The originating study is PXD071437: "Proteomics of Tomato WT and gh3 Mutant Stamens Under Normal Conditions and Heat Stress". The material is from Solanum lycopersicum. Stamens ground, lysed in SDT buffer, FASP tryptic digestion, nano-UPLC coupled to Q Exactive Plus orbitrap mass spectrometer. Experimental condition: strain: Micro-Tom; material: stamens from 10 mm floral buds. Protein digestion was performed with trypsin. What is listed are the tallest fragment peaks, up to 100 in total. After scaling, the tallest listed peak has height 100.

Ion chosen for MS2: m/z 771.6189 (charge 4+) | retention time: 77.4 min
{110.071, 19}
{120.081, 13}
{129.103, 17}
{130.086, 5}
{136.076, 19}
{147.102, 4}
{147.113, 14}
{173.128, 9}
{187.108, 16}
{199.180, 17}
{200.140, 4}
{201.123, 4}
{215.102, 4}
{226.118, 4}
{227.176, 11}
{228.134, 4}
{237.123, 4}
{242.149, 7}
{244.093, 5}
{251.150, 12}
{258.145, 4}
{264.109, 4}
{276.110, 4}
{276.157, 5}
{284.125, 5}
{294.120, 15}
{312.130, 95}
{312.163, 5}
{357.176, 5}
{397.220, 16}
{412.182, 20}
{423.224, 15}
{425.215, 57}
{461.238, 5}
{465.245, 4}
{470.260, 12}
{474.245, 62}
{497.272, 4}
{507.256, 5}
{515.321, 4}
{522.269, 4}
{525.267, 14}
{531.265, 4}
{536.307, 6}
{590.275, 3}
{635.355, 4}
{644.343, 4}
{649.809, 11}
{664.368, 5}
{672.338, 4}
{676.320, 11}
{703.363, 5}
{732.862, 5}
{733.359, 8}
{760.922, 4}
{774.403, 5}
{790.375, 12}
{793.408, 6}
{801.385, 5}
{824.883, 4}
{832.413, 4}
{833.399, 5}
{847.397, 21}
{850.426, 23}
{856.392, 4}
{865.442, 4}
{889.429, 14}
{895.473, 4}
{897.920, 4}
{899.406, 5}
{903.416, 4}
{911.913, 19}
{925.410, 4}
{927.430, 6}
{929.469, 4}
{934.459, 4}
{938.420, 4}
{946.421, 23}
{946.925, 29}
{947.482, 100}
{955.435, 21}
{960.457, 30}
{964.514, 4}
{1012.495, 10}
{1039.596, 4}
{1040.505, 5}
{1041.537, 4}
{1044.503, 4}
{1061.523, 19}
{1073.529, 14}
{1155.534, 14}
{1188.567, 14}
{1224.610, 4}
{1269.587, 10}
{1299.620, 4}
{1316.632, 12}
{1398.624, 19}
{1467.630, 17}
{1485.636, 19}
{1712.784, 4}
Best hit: SSHLPLTEYDHALDNESLNPGEQIFEK
Certainty: 99%
Molecular formula: C135H203N35O48
Monoisotopic mass: 3082.4520 Da
Error: -1.8 ppm
Residues whose order the peaks leave open: S1-H3, T7-E8, Y9-A12
Ion assignments: 147.113 = y1+, 276.157 = y2+, 423.224 = y3+, 536.307 = y4+, 664.368 = y5+, 793.408 = y6+, 850.426 = y7+, 947.482 = y8+, 474.245 = y8++, 1061.523 = y9+, 531.265 = y9++, 312.130 = b3+, 425.215 = b4+, 522.269 = b5+, 635.355 = b6+, 865.442 = b8+, 676.320 = b12++, 732.862 = b13++, 790.375 = b14++, 847.397 = b15++, 911.913 = b16++, 955.435 = b17++, 129.103 = y1-H2O+, 130.086 = y1-NH3+, 258.145 = y2-H2O+, 832.413 = y7-H2O+, 833.399 = y7-NH3+, 929.469 = y8-H2O+, 465.245 = y8-H2O++, 1044.503 = y9-NH3+, 801.385 = y14-H2O++, 294.120 = b3-H2O+, 903.416 = b16-NH3++, 946.421 = b17-H2O++, 946.925 = b17-NH3++, 397.220 = a4+, 173.128 = internal-SL-CO, 200.140 = internal-LN-CO, 201.123 = internal-SL, 228.134 = internal-LN, 242.149 = internal-QI, 244.093 = internal-NE, 251.150 = internal-HL, 284.125 = internal-PGE, 412.182 = internal-PGEQ, 525.267 = internal-PGEQI, 672.338 = internal-PGEQIF, 110.071 = imm H, 120.081 = imm F, 136.076 = imm Y, 733.359 = b13++ iso1